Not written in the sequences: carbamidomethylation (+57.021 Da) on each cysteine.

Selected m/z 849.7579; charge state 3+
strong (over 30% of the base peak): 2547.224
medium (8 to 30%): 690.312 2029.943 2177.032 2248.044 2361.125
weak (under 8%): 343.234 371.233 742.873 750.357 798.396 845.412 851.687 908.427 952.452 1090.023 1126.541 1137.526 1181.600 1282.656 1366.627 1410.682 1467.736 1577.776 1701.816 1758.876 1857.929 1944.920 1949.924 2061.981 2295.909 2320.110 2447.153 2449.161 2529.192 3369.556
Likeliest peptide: VSIAFSQDHPVTQGQYVPMDEAK (90%)
Mods: none
Mass error: +16.0 ppm
Bonds covered: 11 of 22
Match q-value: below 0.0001
Precursor neutral mass: 2546.252 Da
Peak annotations: {"a4+": 343.23, "b4+": 371.23, "y6+": 690.31, "b15++": 798.40, "y8+": 952.45, "y10+": 1137.53, "b11+": 1181.60, "b12+": 1282.66, "y12+": 1366.63, "b13+": 1410.68, "b14+": 1467.74, "b15-H2O+": 1577.78, "b16+": 1758.88, "b17+": 1857.93, "y18+": 2029.94, "y19+": 2177.03, "y20+": 2248.04, "y21+": 2361.13, "prec+": 2547.22}

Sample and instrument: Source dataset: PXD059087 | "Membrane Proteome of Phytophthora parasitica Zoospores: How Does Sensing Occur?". Origin (species): Phytophthora nicotianae. The peptides result from digestion with trypsin. Run on timsTOF Pro.